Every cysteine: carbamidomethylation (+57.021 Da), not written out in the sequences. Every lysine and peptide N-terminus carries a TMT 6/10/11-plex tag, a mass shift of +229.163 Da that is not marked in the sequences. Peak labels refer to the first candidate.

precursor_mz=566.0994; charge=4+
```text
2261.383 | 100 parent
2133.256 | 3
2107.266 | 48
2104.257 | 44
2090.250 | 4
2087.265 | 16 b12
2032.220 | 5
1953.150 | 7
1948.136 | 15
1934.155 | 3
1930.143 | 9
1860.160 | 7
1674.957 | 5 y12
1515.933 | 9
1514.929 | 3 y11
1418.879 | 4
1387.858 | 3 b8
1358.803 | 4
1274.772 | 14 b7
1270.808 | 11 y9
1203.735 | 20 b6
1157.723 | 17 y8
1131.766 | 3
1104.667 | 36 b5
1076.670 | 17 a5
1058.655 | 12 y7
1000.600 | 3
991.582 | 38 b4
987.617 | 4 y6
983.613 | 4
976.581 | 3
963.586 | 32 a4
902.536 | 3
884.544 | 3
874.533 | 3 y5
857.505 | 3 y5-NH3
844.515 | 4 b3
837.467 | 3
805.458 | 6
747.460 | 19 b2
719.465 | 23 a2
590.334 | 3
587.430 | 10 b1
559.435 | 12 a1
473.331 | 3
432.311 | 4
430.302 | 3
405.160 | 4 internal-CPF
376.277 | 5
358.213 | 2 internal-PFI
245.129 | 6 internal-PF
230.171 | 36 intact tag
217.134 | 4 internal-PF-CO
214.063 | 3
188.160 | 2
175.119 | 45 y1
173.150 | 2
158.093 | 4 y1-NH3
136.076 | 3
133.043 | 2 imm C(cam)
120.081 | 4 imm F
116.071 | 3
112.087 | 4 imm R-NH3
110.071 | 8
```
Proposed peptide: KCPFIVALNKIDR
Match probability: 99%
Mods: only the fixed ones; Calculated mass: 2260.3698 Da; Mass error: -0.6 ppm; Explained intensity: 69%; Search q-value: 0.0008; From protein: Eukaryotic translation initiation factor 5B (EIF5B, O60841); Location: 748-760

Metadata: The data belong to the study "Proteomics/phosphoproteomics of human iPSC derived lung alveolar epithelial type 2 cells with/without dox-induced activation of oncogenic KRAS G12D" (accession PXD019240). The specimen is from Homo sapiens. The sample: strain: iPSC line with NKX2-1 GFP and SFTPC tdTomato reporters; material: iPSC-derived alveolar epithelial type 2 cells; genotype: doxycycline-inducible KRAS G12D in AAVS1; extract: whole proteome; tmt mix: doxycycline vs vehicle. The protease used was trypsin. Instrument = Q Exactive HF-X. These are deconvoluted peaks, so an ion of higher charge, the precursor included, can appear at its 1+ m/z.